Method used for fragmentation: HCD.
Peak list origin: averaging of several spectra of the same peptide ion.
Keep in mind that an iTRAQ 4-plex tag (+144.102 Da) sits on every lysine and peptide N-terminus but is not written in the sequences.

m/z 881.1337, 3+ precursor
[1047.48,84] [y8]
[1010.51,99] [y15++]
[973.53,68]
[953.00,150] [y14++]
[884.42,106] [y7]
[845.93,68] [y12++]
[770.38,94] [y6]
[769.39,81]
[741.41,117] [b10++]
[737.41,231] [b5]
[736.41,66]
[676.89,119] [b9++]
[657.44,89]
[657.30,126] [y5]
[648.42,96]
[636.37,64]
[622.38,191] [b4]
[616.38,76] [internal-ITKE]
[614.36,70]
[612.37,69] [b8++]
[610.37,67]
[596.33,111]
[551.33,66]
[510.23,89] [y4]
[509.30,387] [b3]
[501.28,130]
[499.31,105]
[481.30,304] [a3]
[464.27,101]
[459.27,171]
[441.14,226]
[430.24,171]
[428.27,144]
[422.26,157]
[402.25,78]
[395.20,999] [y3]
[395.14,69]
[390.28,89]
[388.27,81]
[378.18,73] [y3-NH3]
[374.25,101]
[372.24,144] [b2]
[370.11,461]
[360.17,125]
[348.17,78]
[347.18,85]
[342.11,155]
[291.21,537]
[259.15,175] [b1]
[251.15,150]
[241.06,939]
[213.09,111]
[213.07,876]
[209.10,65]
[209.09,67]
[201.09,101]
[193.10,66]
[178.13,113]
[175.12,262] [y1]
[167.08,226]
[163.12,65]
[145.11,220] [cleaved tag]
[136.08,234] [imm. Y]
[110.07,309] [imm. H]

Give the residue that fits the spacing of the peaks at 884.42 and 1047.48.
Taking the difference yields 163.06, in agreement with tyrosine (Y), residue mass 163.06.

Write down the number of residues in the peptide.
It has 19 residues.

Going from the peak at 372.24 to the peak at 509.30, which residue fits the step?
The match is histidine (H): gap 137.06, residue mass 137.06.

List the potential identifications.
NLHIDITKEEIYNLFDGYR (secure)